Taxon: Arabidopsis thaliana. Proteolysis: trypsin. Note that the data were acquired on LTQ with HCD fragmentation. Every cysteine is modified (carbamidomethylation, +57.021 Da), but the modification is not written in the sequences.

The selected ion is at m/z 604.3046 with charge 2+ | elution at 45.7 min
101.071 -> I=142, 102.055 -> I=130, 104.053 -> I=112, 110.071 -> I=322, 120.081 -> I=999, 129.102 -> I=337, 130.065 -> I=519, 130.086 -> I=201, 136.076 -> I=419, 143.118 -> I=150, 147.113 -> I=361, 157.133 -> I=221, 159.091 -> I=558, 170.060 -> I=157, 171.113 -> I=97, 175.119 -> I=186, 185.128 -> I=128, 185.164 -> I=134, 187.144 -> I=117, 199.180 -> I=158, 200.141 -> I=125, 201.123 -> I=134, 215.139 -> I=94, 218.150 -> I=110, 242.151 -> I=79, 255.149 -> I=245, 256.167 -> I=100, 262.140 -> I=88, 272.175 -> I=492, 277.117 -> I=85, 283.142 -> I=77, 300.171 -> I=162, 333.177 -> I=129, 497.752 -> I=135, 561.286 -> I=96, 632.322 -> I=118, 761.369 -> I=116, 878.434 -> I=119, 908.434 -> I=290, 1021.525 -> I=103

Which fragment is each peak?
147.113 y1 +K
218.150 y2 +A
333.177 y3 +D
561.286 y5 +VE
632.322 y6 +A
761.369 y7 +E
908.434 y8 +F
1021.525 y9 +L
300.171 b2 +WL
129.102 y1-H2O
130.086 y1-NH3
200.141 y2-H2O
201.123 y2-NH3
272.175 a2
143.118 internal AV-CO
171.113 internal AV
277.117 internal FE
102.055 imm(E)
120.081 imm(F)
159.091 imm(W)

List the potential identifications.
WLFEAVEDAK
ID confidence: very strong

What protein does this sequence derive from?
Serine carboxypeptidase-like 29 (SCPL29, Q949Q7), residues 70 to 79; number of other genes with the same peptide: 1.

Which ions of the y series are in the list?
y1, y2, y3, y5, y6, y7, y8 and y9.